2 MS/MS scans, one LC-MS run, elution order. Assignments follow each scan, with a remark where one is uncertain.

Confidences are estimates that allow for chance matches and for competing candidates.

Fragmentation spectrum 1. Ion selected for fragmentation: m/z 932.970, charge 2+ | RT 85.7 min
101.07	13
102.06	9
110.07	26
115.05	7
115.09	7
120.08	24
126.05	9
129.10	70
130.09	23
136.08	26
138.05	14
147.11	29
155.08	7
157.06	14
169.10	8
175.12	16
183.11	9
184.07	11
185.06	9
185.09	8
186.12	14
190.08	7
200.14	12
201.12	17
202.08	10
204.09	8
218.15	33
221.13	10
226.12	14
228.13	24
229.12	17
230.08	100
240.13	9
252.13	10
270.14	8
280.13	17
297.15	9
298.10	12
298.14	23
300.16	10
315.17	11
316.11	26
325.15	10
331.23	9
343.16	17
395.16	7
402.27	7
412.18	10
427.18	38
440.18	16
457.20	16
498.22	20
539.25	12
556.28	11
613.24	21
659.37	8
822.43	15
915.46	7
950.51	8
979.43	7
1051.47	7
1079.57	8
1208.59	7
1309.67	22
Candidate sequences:
1. NN[Deamidated]LNVTEEKYQEALAK (80%)
2. N[Deamidated]NLNVTEEKYQEALAK (15%)
The peaks do not settle the modification site.
Fragment ions (first sequence): {"230.08": "b2", "129.10": "y1-H2O", "218.15": "y2", "147.11": "y1", "136.08": "imm. Y", "130.09": "y1-NH3", "1309.67": "y11", "343.16": "b3", "201.12": "y2-NH3", "457.20": "b4", "440.18": "b4-NH3", "822.43": "y7", "101.07": "imm. Q", "200.14": "y2-H2O", "539.25": "b5-NH3", "556.28": "b5", "315.17": "a3", "202.08": "a2", "325.15": "b3-H2O", "331.23": "y3", "102.06": "imm. E", "1079.57": "y9", "659.37": "y6", "402.27": "y4"}

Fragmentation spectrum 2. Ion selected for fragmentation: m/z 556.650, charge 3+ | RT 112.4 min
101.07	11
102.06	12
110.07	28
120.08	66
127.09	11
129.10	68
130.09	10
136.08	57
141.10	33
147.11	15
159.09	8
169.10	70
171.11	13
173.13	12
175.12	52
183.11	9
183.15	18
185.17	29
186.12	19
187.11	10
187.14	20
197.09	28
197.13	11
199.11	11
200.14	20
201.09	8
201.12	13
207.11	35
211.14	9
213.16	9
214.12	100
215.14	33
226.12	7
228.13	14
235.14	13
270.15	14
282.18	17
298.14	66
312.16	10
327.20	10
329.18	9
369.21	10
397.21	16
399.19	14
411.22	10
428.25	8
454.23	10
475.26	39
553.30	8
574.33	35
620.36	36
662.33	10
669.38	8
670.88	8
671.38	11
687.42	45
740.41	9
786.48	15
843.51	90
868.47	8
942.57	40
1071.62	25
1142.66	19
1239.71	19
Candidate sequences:
1. VNITPAEVGVLVGKDR picked at isotope +1 (90%)
Monoisotopic mass: 1665.9414 Da; Bond coverage: 12 of 15
Fragment ions: {"214.12": "b2", "843.51": "y8", "298.14": "int. PAE", "175.12": "y1", "687.42": "y6", "942.57": "y9", "475.26": "y4", "620.36": "y12++", "574.33": "y5", "197.09": "b2-NH3", "1071.62": "y10", "186.12": "a2", "1239.71": "y12", "1142.66": "y11", "397.21": "int. PAEV", "786.48": "y7", "399.19": "int. TPAE", "270.15": "int. TPA", "102.06": "imm. E", "671.38": "y13++ M+1", "411.22": "b4-NH3", "454.23": "int. PAEVG", "327.20": "b3", "329.18": "int. NIT", "553.30": "int. PAEVGV", "670.88": "y13++", "428.25": "b4"}

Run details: Sample origin: Homo sapiens. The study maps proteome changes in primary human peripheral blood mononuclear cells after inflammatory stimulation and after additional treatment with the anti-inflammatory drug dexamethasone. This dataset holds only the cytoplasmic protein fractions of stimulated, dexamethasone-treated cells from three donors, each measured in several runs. Sample conditions: material: peripheral blood mononuclear cells; treatment: inflammatory stimulation plus dexamethasone; extract: cytoplasmic proteins. Fragmentation technique: HCD.